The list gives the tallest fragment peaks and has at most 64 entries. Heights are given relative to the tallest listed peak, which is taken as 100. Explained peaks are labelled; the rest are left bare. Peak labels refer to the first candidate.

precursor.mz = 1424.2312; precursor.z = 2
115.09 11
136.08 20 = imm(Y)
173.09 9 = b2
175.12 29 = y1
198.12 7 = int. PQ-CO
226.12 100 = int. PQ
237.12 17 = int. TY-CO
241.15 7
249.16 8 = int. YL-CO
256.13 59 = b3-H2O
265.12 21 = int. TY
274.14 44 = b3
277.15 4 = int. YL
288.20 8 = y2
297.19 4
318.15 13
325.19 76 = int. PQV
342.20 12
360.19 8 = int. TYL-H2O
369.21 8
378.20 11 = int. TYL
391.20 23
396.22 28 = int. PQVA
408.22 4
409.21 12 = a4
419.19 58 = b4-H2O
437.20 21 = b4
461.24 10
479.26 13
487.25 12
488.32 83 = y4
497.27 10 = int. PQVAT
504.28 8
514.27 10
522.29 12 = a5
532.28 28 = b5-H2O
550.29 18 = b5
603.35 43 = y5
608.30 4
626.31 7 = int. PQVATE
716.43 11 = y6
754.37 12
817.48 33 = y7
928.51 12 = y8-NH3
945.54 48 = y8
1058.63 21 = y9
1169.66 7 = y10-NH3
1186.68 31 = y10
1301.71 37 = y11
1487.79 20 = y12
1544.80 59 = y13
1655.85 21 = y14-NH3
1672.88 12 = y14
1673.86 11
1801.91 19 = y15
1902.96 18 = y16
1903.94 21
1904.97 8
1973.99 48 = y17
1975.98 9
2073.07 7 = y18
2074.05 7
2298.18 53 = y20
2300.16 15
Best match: TATYLPQVATEQGWDQIQTIDSLLR
Estimated confidence: secure, 99%
Elemental formula: C126H199N33O42 | Calculated monoisotopic mass: 2846.4450 Da | Explained intensity: 84% | Backbone bonds with an ion: 21 of 24 | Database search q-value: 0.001 | Measured neutral mass: 2846.448 Da | Residues whose order the peaks leave open: T1-A2, P6-Q7, S22-L23

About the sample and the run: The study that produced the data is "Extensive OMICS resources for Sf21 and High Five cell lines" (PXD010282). The study covers Spodoptera frugiperda and Trichoplusia ni. The sample: strain: Sf21; material: cells; extract: tryptic peptides, high pH reversed-phase prefractionated; method: MaxQuant Andromeda peak list, HCD FTMS. The proteins had been digested by trypsin. Fragment peaks have been charge-reduced to 1+ wherever their charge could be determined.